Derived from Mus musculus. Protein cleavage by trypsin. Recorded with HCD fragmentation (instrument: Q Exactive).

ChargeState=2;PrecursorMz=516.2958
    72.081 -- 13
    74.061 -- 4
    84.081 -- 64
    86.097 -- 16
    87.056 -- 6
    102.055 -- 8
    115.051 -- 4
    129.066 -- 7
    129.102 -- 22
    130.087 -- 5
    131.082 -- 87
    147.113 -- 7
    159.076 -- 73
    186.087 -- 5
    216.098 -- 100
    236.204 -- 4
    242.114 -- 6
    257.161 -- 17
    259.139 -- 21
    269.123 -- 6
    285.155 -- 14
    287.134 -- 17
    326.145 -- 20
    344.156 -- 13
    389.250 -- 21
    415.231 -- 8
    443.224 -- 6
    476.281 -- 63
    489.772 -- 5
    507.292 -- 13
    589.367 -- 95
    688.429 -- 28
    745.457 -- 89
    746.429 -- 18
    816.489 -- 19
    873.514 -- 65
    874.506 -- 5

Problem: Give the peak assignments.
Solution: 147.113 (y(1) +K), 389.250 (y(2) +K(gg)), 476.281 (y(3) +S), 589.367 (y(4) +I), 688.429 (y(5) +V), 745.457 (y(6) +G), 816.489 (y(7) +A), 873.514 (y(8) +G), 159.076 (b(2) +SA), 216.098 (b(3) +G), 287.134 (b(4) +A), 344.156 (b(5) +G), 443.224 (b(6) +V), 129.102 (y(1)-H2O), 130.087 (y(1)-NH3), 269.123 (b(4)-H2O), 326.145 (b(5)-H2O), 131.082 (a(2)), 259.139 (a(4)), 415.231 (a(6)), 507.292 (p-H2O^2), 129.066 (internal AG), 186.087 (internal GAG), 285.155 (internal GAGV), 72.081 (immonium V), 84.081 (immonium K-NH3), 86.097 (immonium L/I)

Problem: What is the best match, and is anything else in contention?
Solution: SAGAGVISK(gg)K 0.99

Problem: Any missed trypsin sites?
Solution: No site was missed.

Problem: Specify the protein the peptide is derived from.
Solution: 60S ribosomal export protein NMD3 (Nmd3, Q99L48), residues 330 to 339.

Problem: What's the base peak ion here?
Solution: The ion at m/z 216.098 is b(3), corresponding to the first 3 residues (SAG), charge 1+.

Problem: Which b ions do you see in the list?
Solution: b2, b3, b4, b5 and b6.